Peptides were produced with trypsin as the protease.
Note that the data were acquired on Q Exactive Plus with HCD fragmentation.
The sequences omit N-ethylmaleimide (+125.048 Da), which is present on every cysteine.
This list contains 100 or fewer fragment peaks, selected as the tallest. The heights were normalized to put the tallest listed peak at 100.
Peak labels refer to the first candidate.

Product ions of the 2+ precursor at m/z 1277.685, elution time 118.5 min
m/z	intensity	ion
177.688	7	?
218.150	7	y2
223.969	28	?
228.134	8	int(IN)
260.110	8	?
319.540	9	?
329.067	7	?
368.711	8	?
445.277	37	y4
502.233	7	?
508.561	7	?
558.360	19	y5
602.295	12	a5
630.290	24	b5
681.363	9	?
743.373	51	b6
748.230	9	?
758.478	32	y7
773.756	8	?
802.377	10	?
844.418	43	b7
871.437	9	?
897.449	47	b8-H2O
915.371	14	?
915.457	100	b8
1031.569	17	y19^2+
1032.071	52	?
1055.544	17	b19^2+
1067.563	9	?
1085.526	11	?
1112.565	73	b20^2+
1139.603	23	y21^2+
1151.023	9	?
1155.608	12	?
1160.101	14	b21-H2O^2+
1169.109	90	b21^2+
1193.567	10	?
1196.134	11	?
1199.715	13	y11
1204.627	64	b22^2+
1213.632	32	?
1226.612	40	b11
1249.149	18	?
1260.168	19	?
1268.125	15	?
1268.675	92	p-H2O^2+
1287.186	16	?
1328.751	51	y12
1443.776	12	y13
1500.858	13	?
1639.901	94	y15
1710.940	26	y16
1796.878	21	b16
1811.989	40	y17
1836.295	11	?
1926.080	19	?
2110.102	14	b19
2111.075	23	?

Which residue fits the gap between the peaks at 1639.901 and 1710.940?
The difference is 71.039, which corresponds to alanine (A), residue mass 71.037.

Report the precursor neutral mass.
2553.355 Da; that is (m/z − 1.00728) times 2.

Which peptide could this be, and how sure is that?
1. YISEHLTAPVDELGRDSLINIAK (0.99)

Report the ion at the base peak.
m/z 915.457 is b8: the first 8 residues (YISEHLTA), charge 1+.

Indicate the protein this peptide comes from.
T-complex protein 1 subunit alpha (CCT1, P12613), residues 134 to 156.